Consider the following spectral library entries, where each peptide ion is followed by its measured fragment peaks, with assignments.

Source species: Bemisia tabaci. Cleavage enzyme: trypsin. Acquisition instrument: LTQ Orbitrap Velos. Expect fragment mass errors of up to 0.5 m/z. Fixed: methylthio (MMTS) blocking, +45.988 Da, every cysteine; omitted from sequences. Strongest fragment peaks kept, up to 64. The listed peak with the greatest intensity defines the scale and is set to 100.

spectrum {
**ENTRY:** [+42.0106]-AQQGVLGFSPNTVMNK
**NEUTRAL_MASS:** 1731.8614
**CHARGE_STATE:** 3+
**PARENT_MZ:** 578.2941
> 242.20 17;
> 370.51 13;
> 375.53 16;
> 392.37 12;
> 393.68 14;
> 402.43 91 [y7(2+)];
> 409.55 12;
> 427.39 18;
> 445.89 48 [y8(2+)];
> 456.91 13;
> 465.82 23 [b9(2+)];
> 495.88 12;
> 507.47 9;
> 519.38 19 [y9(2+)];
> 521.65 14;
> 526.29 36 [b5];
> 528.86 29;
> 530.08 10;
> 531.10 11;
> 534.68 84;
> 538.61 24;
> 539.36 18;
> 540.67 34;
> 547.58 41 [y10(2+)];
> 555.96 16;
> 559.33 14;
> 560.27 16;
> 561.45 14;
> 564.14 21;
> 565.35 17;
> 566.34 33;
> 567.71 9;
> 568.66 64;
> 569.74 10;
> 571.15 12 [b11(2+)];
> 592.41 9 [y5];
> 595.47 14;
> 604.47 46 [y11(2+)];
> 613.60 12;
> 638.74 10;
> 639.43 47 [b6];
> 646.59 9;
> 653.89 19 [y12(2+)];
> 671.41 20 [b13(2+)];
> 673.40 39;
> 674.49 21;
> 682.47 81 [y13(2+)];
> 692.96 10;
> 696.31 26 [b7];
> 701.40 12;
> 703.51 9;
> 730.23 10;
> 731.31 17;
> 737.41 47;
> 743.99 11;
> 746.47 100 [y14(2+)];
> 752.57 9;
> 795.44 10;
> 803.40 50 [y7];
> 804.31 12 [y7 isotope];
> 843.36 29 [b8];
> 865.46 12;
> 890.38 19 [y8];
> 930.38 21 [b9]
}
Match probability: 0.99